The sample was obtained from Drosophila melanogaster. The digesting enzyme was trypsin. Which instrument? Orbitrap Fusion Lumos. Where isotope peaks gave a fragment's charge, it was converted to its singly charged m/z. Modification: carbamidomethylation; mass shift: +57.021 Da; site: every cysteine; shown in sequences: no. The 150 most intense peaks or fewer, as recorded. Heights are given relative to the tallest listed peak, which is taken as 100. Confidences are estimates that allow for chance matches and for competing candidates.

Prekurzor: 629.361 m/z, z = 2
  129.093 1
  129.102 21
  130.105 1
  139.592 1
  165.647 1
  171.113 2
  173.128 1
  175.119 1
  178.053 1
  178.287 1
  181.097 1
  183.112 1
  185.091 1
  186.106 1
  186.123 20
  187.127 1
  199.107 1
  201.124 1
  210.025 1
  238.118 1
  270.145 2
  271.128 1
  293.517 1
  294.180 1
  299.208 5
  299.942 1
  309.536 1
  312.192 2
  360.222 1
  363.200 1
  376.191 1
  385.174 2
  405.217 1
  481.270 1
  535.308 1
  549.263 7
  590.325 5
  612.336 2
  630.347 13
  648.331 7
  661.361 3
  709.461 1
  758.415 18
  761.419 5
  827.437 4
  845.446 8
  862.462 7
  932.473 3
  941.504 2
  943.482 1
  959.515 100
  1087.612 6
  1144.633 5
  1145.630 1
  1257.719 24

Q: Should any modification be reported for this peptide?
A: No, nothing to report.

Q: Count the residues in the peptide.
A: A total of 12 residues.

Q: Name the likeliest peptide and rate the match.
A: IGKPTLVGETSR (99%)

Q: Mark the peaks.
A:
- y1, 175.119
- y3, 363.200
- y5, 549.263
- y6, 648.331
- y7, 761.419
- y8, 862.462
- y9, 959.515
- y10, 1087.612
- y11, 1144.633
- b2, 171.113
- b3, 299.208
- b7, 709.461
- y9-H2O, 941.504
- y10-H2O++, 535.308
- prec, 1257.719
- internal PT-H2O, 181.097
- internal GK, 186.123
- internal PT, 199.107
- internal PTL-H2O, 294.180
- internal PTL, 312.192
- internal GK 13C, 187.127
- y11 13C, 1145.630

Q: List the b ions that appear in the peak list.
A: b2, b3 and b7.

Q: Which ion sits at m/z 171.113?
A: It is b2 at m/z 171.113: the first 2 residues (IG), charge 1+.